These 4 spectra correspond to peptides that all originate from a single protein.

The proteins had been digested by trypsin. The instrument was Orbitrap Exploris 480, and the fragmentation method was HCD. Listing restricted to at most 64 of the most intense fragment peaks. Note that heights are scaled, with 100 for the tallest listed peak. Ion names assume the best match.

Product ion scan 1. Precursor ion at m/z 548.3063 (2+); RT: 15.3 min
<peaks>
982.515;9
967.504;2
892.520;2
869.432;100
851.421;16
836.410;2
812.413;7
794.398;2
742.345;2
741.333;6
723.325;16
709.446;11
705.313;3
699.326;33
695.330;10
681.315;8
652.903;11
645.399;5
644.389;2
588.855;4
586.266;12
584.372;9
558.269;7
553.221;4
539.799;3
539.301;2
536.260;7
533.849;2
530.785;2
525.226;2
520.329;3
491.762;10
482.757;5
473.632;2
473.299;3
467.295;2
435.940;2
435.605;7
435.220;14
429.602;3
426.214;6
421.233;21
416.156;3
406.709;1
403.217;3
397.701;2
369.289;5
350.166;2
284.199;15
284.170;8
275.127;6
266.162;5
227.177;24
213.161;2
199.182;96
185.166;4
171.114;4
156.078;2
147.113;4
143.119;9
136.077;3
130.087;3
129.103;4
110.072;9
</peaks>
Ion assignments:
* 869.432 = y7
* 199.182 = a2
* 699.326 = y5
* 227.177 = b2
* 421.233 = y3
* 851.421 = y7-H2O
* 284.199 = b3
* 435.220 = y7 2+
* 491.762 = y8 2+
* 143.119 = internal-IG-CO
* 110.072 = immonium H
* 982.515 = y8
* 284.170 = y2
* 681.315 = y5-H2O
* 812.413 = y6
* 536.260 = y4
* 275.127 = internal-HH
* 426.214 = y7-H2O 2+
* 266.162 = y2-H2O
* 482.757 = y8-H2O 2+
* 129.103 = y1-H2O
* 147.113 = y1
* 553.221 = internal-YDHH
* 171.114 = internal-IG
* 416.156 = internal-YDH
* 539.799 = p-H2O 2+ M+1
* 130.087 = y1-NH3
* 136.077 = immonium Y
* 539.301 = p-H2O 2+
* 350.166 = y5 2+
* 397.701 = y6-H2O 2+
* 794.398 = y6-H2O
* 406.709 = y6 2+
Potential peptides: {"LIGIYDHHK": 0.99}

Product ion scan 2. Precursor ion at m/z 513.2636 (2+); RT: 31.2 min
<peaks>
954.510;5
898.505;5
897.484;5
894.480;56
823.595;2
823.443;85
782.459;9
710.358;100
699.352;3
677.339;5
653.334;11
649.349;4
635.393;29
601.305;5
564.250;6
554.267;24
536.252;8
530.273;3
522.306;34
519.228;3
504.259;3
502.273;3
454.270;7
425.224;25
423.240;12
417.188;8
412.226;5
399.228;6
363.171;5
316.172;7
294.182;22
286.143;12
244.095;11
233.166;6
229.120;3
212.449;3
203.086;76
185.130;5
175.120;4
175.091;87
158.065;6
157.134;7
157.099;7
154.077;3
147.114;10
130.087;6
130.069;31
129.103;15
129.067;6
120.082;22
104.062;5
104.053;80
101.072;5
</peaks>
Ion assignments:
* 710.358 = y6
* 175.091 = a2
* 823.443 = y7
* 104.053 = immonium M
* 203.086 = b2
* 894.480 = y8
* 425.224 = y3
* 554.267 = y4
* 294.182 = y2
* 120.082 = immonium F
* 129.103 = y1-H2O
* 286.143 = internal-GVE
* 653.334 = y5
* 147.114 = y1
* 536.252 = y4-H2O
* 316.172 = b3
* 157.099 = internal-GV
* 157.134 = internal-AL-CO
* 130.087 = y1-NH3
* 399.228 = internal-LGVE
* 185.130 = internal-AL
* 601.305 = b6
* 412.226 = y7 2+
* 229.120 = internal-VE
* 504.259 = p-H2O 2+
Potential peptides: {"MALGVEMFK": 0.99}

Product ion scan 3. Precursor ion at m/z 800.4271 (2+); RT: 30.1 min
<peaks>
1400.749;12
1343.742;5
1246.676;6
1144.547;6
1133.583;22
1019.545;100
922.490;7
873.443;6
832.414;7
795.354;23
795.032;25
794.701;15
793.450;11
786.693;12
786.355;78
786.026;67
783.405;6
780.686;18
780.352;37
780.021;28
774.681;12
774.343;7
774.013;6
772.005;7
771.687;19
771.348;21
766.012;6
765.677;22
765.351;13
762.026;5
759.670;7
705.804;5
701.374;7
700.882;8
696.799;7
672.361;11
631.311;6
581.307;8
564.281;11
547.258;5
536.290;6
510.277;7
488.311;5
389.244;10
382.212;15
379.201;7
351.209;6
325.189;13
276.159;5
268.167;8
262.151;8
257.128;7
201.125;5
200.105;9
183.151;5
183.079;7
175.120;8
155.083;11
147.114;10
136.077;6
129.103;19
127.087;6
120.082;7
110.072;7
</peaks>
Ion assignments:
* 1019.545 = y9
* 1133.583 = y10
* 129.103 = y1-H2O
* 382.212 = internal-GPLN
* 325.189 = internal-PLN
* 1400.749 = y13
* 672.361 = y12 2+
* 793.450 = y7
* 564.281 = b6-NH3
* 389.244 = y3
* 147.114 = y1
* 200.105 = b2
* 581.307 = b6
* 700.882 = y13 2+
* 268.167 = internal-GPL
* 120.082 = immonium F
* 257.128 = b3
* 922.490 = y8
* 183.079 = b2-NH3
* 510.277 = y9 2+
* 1246.676 = y11
* 631.311 = internal-PESAFV
* 276.159 = y2
* 488.311 = y4
* 1343.742 = y12
Potential peptides: {"AQGPLNPESAFVLEK": 0.99}

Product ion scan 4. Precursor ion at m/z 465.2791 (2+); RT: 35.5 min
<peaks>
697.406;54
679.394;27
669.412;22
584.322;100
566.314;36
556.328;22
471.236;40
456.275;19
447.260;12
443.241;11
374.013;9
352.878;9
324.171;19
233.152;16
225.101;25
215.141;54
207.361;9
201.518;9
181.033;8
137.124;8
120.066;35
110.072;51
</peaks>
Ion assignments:
* 584.322 = b5
* 697.406 = b6
* 215.141 = y2-H2O
* 110.072 = immonium H
* 471.236 = b4
* 566.314 = b5-H2O
* 120.066 = y1
* 679.394 = b6-H2O
* 225.101 = b2
* 556.328 = a5
* 669.412 = a6
* 456.275 = p-H2O 2+
* 324.171 = b3
* 233.152 = y2
* 447.260 = internal-SVFL
* 443.241 = a4
Potential peptides: {"HSVFLLLT": 0.99}

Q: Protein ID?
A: inorganic diphosphatase (C3Y92_11915, A0A4P6HRG7, Solidesulfovibrio carbinolicus).

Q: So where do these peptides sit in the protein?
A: AQGPLNPESAFVLEK (38-52), LIGIYDHHK (89-97), MALGVEMFK (177-185), HSVFLLLT (246-253).

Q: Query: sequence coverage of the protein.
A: 41 of 306 amino acid residues (13%).